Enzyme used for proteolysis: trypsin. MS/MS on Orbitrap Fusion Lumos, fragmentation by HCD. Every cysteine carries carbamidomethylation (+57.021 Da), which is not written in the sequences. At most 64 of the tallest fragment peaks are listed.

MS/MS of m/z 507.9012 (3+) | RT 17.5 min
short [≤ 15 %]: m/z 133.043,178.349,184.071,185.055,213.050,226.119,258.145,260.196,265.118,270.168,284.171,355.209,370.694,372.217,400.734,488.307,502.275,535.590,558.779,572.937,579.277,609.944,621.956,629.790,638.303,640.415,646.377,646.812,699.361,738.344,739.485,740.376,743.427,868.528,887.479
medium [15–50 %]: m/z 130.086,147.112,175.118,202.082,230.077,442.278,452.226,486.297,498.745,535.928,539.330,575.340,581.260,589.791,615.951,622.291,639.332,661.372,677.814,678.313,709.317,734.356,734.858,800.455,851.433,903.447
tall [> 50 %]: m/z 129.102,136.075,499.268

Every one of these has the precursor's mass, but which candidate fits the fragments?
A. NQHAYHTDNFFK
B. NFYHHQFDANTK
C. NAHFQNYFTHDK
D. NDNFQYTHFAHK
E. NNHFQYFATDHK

Result: D, NDNFQYTHFAHK. The matched b and y ions number 1 for A, 1 for B, 1 for C, 12 for D and 2 for E.

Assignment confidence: secure, 99%
Identified fragments:
m/z 147.112: y1
m/z 284.171: y2
m/z 355.209: y3
m/z 502.275: y4
m/z 639.332: y5
m/z 740.376: y6
m/z 370.694: y6²⁺
m/z 903.447: y7
m/z 452.226: y7²⁺
m/z 589.791: y9²⁺
m/z 646.812: y10²⁺
m/z 230.077: b2
m/z 129.102: y1-H2O
m/z 130.086: y1-NH3
m/z 638.303: y10-NH3²⁺
m/z 213.050: b2-NH3
m/z 202.082: a2
m/z 136.075: immonium Y
Probably mixed in: QSGPASVEIK/2 at m/z 508.27, with y2 260.196, y4 488.307, y5 575.340, y6 646.377, y7 743.427, y8 800.455, y9 887.479